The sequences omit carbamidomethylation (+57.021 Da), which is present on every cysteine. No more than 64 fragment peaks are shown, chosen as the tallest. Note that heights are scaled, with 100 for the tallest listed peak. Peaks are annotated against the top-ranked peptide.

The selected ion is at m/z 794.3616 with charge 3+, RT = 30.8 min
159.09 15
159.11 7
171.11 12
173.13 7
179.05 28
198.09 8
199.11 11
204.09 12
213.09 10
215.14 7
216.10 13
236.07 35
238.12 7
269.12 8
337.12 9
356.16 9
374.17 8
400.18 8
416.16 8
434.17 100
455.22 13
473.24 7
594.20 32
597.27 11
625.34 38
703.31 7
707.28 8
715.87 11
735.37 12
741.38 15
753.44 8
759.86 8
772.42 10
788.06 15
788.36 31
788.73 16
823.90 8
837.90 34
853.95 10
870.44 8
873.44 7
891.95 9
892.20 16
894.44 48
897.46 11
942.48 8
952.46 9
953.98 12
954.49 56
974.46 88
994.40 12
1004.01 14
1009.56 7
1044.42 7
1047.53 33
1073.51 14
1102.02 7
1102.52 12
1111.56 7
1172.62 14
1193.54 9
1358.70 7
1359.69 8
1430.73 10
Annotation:
171.11: int LG
179.05: y(1)
199.11: int PT
213.09: int PD
236.07: y(2)
337.12: y(3)
416.16: y(4)-H2O
434.17: y(4)
594.20: y(5)
597.27: b(12)++
703.31: b(14)++
707.28: y(6)
759.86: b(15)++
788.36: b(16)++
837.90: b(17)++
894.44: b(18)++
974.46: b(19)++
1073.51: b(21)++
1102.02: b(22)++
1102.52: b(22)++ isotope
1193.54: b(12)
Proposed peptide: KAPDAGGCLHADPDLGVLCPTGC, probable
Modified residues: only the fixed ones
Theoretical neutral mass: 2380.0610 Da
Precursor mass error: +0.8 ppm
Intensity explained: 50%
Order not shown by the fragments: K1-D12, P13-D14

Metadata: The sample: material: plasma. Proteins were proteolysed with trypsin. The technique used to fragment the peptides was HCD.